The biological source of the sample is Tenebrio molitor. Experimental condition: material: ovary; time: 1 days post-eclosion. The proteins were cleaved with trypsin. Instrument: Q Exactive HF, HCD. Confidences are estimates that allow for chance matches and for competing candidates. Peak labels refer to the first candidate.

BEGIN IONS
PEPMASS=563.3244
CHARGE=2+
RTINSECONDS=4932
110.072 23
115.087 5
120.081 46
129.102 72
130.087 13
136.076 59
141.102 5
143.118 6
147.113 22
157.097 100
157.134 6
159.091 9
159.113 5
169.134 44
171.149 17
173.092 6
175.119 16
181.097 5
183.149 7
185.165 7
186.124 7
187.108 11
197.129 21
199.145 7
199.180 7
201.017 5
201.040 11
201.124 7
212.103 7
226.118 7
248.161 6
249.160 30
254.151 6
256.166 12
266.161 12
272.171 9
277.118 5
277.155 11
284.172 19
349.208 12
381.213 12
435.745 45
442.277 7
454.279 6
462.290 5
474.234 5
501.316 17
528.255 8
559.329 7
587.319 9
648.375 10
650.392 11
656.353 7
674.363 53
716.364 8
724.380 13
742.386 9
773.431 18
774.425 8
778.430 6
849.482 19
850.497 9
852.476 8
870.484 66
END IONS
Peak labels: y1 +K at 147.11; y2 +H at 284.17; y4 +GI at 454.28; y6 +GY at 674.36; y7 +V at 773.43; y8 +P at 870.48; y8++ at 435.75; b1 +[Carbamyl]-L at 157.10; b2 +V at 256.17; y1-NH3 at 130.09; y2-H2O at 266.16; a1 at 129.10; internal-VP-CO at 169.13; internal-VP at 197.13; internal-PVG at 254.15; internal-PVGYG at 474.23; internal-PVGYGI at 587.32; H immonium at 110.07; Y immonium at 136.08
Proposed peptide: [Carbamyl]-LVPVGYGIHK
Match confidence: 0.90
Mods: carbamylation on the N-terminus
Elemental formula: C53H84N14O13
Calculated monoisotopic mass: 1124.6342 Da
Mass error: +0.0 ppm
Matched intensity: 57%
Backbone bonds with an ion: 7 of 9
From protein: SUN domain-containing protein (GEV33_013238, A0A8J6H8V3)
Protein positions: 172-181
Organism: Tenebrio molitor